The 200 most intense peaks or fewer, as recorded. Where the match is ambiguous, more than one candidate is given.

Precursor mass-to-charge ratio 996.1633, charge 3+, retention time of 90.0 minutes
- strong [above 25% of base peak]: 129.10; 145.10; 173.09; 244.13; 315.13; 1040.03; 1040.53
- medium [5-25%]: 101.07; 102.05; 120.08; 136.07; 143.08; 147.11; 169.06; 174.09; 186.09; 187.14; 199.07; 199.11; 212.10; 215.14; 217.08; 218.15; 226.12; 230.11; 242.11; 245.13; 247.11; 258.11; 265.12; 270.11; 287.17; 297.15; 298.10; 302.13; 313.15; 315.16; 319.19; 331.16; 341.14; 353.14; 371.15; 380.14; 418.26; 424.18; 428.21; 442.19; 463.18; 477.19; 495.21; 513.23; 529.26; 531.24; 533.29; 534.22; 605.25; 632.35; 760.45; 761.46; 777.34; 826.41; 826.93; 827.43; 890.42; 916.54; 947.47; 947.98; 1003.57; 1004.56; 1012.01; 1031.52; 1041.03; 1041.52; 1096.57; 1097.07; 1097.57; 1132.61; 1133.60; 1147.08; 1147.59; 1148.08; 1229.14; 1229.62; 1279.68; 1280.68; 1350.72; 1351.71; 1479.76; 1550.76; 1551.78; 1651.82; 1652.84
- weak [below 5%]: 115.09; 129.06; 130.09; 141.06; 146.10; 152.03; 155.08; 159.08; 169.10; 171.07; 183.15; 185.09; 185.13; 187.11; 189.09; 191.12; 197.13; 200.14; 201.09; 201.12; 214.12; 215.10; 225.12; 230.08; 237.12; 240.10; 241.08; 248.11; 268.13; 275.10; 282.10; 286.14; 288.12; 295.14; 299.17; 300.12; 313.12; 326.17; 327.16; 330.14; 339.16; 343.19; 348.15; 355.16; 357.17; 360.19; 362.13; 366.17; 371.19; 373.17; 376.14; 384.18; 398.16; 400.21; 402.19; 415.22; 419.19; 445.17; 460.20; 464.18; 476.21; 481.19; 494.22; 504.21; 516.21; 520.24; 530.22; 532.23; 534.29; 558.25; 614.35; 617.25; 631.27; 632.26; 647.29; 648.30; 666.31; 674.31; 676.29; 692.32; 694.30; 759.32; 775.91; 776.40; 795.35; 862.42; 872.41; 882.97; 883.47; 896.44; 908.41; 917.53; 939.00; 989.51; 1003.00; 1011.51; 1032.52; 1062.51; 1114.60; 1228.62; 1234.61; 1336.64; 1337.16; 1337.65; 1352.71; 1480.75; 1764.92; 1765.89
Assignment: TAAASEYTLGQEITAEAFESGVKVDVTAK - near certain
Modifications: none; Molecular formula: C130H208N32O48; Theoretical neutral mass: 2985.4819 Da; Intensity explained: 72%; Protein match: Large ribosomal subunit protein uL3 (rplC, Q9L0E0); Species: Streptomyces coelicolor; Residues whose order the peaks leave open: T1-A2, Q11-E12, G21-V22
Matched peaks: 101.07 immonium Q, 102.05 immonium E, 115.09 int AA-CO, 120.08 immonium F, 129.10 y(1)-H2O, 130.09 y(1)-NH3, 136.07 immonium Y, 141.06 int AS-H2O, 143.08 int AA, 145.10 a(2), 146.10 a(2) isotope, 147.11 y(1), 155.08 b(2)-H2O, 159.08 int AS, 173.09 b(2), 174.09 b(2) isotope, 186.09 int GQ, 187.11 int VD-CO, 187.14 int TL-CO, 189.09 int SE-CO, 197.13 int TL-H2O, 199.07 int SE-H2O, 200.14 y(2)-H2O, 201.09 int AE, 201.12 y(2)-NH3, 212.10 int AAS-H2O, 214.12 int AAA, 215.10 int VD, 215.14 int TL, 217.08 int SE, 218.15 y(2), 226.12 b(3)-H2O, 230.11 int AAS, 237.12 int YT-CO, 240.10 int QE-H2O, 244.13 b(3), 245.13 b(3) isotope, 247.11 int YT-H2O, 248.11 int YT-H2O isotope, 258.11 int QE, 265.12 int YT, 270.11 int ASE-H2O, 287.17 a(4), 288.12 int ASE, 297.15 b(4)-H2O, 299.17 int LGQ, 302.13 int TAE, 315.13 int GQE, 315.16 b(4), 319.19 y(3), 330.14 int EAF-H2O, 343.19 int KVD, 348.15 int EAF, 362.13 int SEY-H2O, 373.17 int TAEA, 380.14 int SEY, 384.18 b(5)-H2O, 400.21 int TLGQ, 402.19 b(5), 415.22 int EITA, 418.26 y(4), 419.19 int AEAF, 428.21 int LGQE, 477.19 int EAFE, 481.19 int SEYT, 513.23 b(6)-H2O, 531.24 b(6), 533.29 y(5), 534.29 y(5) isotope, 614.35 y(6)-H2O, 632.35 y(6), 676.29 b(7)-H2O, 694.30 b(7), 760.45 y(7), 761.46 y(7) isotope, 775.91 y(15)²⁺, 777.34 b(8)-H2O, 795.35 b(8), 826.41 y(16)²⁺, 882.97 y(17)²⁺, 883.47 y(17)²⁺ isotope, 890.42 b(9)-H2O, 916.54 y(9), 917.53 y(9) isotope, 1003.00 y(19)-NH3²⁺, 1003.57 y(10), 1011.51 y(19)²⁺, 1031.52 y(20)-NH3²⁺, 1040.03 y(20)²⁺, 1040.53 y(20)²⁺ isotope, 1041.03 y(20)²⁺ 2nd isotope, 1041.52 y(20)²⁺ 3rd isotope, 1096.57 y(21)²⁺, 1097.07 y(21)²⁺ isotope, 1097.57 y(21)²⁺ 2nd isotope, 1114.60 y(11)-H2O, 1132.61 y(11), 1147.08 y(22)²⁺, 1228.62 y(23)²⁺, 1279.68 y(12), 1280.68 y(12) isotope, 1350.72 y(13), 1479.76 y(14), 1480.75 y(14) isotope, 1651.82 y(16), 1652.84 y(16) isotope, 1764.92 y(17)

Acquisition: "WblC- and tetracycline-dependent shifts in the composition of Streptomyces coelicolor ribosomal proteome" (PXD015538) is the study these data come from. Sample species: Streptomyces coelicolor A3(2). The sample: strain: A3(2); material: 70S ribosome fraction; genotype: wild type; treatment: untreated. Digest: trypsin. Instrument = Q Exactive; fragmentation = HCD.